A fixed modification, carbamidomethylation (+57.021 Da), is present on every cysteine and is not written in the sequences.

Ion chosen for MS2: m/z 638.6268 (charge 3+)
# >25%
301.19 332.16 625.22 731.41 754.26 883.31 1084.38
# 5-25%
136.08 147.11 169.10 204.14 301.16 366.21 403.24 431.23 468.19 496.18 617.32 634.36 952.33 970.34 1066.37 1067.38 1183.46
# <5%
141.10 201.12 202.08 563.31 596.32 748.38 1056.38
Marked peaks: y1 at 147.11; y2 at 204.14; y3 at 301.19; y6 at 634.36; y7 at 731.41; y7++ at 366.21; b4 at 496.18; b5 at 625.22; b6 at 754.26; b7 at 883.31; b8 at 970.34; b9 at 1084.38; b10 at 1183.46; b8-H2O at 952.33; b9-H2O at 1066.37; a4 at 468.19; int PA-CO at 141.10; int PA at 169.10; int SN at 202.08; int PAY at 332.16; int VPAY at 431.23; imm Y at 136.08
Top hit: (ac)-SDNHEEESNVPAYVPGK (confident)
Molecular formula: C81H120N22O32; Explained intensity: 86%; Bonds covered: 11 of 16; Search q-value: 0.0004; Protein: Putative rho GDP-dissociation inhibitor 1 (rdiA, Q95UQ1); Observed mass: 1912.859 Da; Residues the ladder does not order: S1-H4, A12-V14

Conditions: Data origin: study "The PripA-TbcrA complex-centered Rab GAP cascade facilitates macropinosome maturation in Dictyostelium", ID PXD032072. organism=Dictyostelium discoideum. The study identifies the PripA-TbcrA complex acting as a Rab GAP cascade during macropinosome maturation in Dictyostelium. Proteins bound to PripA-GFP were pulled down with anti-GFP beads, separated by SDS-PAGE, and each lane was cut into three slices for LC-MS/MS. Proteolytic enzyme: trypsin. Data were collected with HCD fragmentation on Q Exactive.